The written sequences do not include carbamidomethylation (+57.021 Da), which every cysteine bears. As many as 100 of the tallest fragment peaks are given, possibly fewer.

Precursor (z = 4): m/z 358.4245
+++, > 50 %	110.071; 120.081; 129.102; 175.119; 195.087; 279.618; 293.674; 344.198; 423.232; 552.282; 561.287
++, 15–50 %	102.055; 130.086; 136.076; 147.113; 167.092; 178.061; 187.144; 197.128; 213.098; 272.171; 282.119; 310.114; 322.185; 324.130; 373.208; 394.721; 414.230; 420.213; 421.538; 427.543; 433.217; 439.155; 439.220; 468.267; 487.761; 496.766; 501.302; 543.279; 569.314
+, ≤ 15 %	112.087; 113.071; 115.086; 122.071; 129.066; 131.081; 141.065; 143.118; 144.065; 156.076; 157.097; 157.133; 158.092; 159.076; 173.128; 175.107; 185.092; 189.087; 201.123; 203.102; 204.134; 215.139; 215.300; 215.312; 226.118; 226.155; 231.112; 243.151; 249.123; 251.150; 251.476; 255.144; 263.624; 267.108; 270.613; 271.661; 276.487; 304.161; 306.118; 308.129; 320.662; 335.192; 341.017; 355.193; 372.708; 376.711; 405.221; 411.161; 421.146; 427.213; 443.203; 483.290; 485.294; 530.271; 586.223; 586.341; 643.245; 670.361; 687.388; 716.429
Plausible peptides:
1) N(deam)GHEFGTTTGRPR | very likely, 95%
Monoisotopic mass: 1429.6698 Da
Precursor mass error: -0.7 ppm
Intensity explained: 59%
Measured neutral mass: 1429.669 Da
Order not shown by the fragments: G10-R11
Assignments:
- int GH, 195.087
- F immonium, 120.081
- y6++, 344.198
- y8++, 423.232
- y5++, 293.674
- H immonium, 110.071
- y10++, 561.287
- y1, 175.119
- y10-H2O++, 552.282
- y7++, 394.721
- y9++, 496.766
- y8-H2O++, 414.230
- b3, 310.114
- y5-NH3, 569.314
- int GHE, 324.130
- y4-NH3, 468.267
- int GH-CO, 167.092
- y12+++, 439.220
- y9-H2O++, 487.761
- y2, 272.171
- b4, 439.155
- y11+++, 420.213
- E immonium, 102.055
- a3, 282.119
- y4++, 243.151
- int TT-CO, 175.107
- y6-NH3, 670.361
- y5, 586.341
- a4, 411.161
- b6, 643.245
- int TT, 203.102
- y6-H2O++, 335.192
- b4-H2O, 421.146
- int TT-H2O, 185.092
- int HE, 267.108
- y1-NH3, 158.092
- int GT, 159.076
- b5, 586.223
- int GT-CO, 131.081
- int GHE-H2O, 306.118
- R-NH3 immonium, 112.087
- y4, 485.294
- int GT-H2O, 141.065
- y2-NH3, 255.144
- y6, 687.388

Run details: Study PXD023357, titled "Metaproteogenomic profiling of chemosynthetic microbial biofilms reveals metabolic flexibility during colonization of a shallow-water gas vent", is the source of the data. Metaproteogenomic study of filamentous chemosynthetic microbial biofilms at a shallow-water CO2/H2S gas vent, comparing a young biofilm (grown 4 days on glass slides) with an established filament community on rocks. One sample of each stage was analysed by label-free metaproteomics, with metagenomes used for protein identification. Sample details: organism: microbial mat metagenome (Epsilon- and Gammaproteobacteria); material: filamentous microbial biofilm; setting: shallow-water marine gas vent, about 3 m depth; extract: total protein, Laemmli buffer and urea, in-gel trypsin digest; method: label-free nanoLC-MS/MS, C18, Q Exactive HF, data-dependent acquisition. Enzyme: trypsin.